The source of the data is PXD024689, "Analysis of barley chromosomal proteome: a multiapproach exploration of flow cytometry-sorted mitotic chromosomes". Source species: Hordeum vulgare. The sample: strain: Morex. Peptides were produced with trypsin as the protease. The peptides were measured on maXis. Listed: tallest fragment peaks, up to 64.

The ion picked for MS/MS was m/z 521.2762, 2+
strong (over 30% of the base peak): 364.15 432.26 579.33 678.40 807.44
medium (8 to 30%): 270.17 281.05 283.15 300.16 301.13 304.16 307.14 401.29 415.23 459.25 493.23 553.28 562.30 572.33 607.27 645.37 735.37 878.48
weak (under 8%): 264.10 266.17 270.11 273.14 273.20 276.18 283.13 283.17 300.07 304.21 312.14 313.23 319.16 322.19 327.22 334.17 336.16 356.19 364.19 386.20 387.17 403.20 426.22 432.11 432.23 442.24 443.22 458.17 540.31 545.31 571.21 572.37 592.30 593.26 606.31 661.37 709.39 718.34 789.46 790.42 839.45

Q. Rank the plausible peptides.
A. YAEVFKER
Match confidence: 0.99
Other contenders: none

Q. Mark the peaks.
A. 304.16 = y2; 432.26 = y3; 579.33 = y4; 678.40 = y5; 807.44 = y6; 878.48 = y7; 364.15 = b3; 415.23 = y3-NH3; 562.30 = y4-NH3; 661.37 = y5-NH3; 790.42 = y6-NH3; 276.18 = int FK; 300.16 = int AEV

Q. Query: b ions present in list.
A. b3.

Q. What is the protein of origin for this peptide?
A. Chromatin-remodeling complex ATPase (LOC123442674, A0A8I6WWJ2), residues 897 to 904; the same sequence is also encoded elsewhere (other genes: 1).